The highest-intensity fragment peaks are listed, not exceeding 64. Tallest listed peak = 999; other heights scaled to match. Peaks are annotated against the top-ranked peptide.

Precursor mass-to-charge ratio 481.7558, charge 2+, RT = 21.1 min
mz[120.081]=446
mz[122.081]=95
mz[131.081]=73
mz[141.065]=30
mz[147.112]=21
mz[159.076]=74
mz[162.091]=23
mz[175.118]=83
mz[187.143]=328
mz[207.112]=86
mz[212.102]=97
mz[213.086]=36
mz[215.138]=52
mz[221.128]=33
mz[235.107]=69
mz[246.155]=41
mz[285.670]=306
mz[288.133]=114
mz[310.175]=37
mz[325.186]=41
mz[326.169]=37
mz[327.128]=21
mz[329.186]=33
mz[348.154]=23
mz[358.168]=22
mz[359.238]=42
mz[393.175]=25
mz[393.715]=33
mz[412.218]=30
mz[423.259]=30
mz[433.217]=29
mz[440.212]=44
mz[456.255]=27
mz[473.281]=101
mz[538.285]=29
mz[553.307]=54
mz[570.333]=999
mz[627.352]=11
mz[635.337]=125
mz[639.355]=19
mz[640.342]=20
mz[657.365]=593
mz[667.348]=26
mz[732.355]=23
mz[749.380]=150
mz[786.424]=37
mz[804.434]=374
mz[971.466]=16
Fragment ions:
mz,ion
175.118,y1 +R
246.155,y2 +A
359.238,y3 +L
473.281,y4 +N
570.333,y5 +P
285.670,y5 2+
657.365,y6 +S
329.186,y6 2+
804.434,y7 +F
159.076,b2 +GT
393.175,b4 +FS
456.255,y4-NH3
553.307,y5-NH3
639.355,y6-H2O
640.342,y6-NH3
786.424,y7-H2O
393.715,y7-H2O 2+
141.065,b2-H2O
288.133,b3-H2O
131.081,a2
207.112,int(FS-CO)
212.102,int(PN)
235.107,int(FS)
325.186,int(PNL)
412.218,int(SPNL)
120.081,imm(F)
Suggested sequence: GTFSPNLAR (prob. 99%)
Modified residues: none
Monoisotopic mass: 961.4981 Da
Cleavages seen: 7 of 8
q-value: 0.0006
Species: Spironucleus salmonicida
Order not shown by the fragments: G1-T2

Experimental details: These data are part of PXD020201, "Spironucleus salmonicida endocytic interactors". This one is from Spironucleus salmonicida. Sample details: extract: native anti-HA co-immunoprecipitation eluate. The proteins were cleaved with trypsin. Acquisition was done on Orbitrap Fusion Lumos.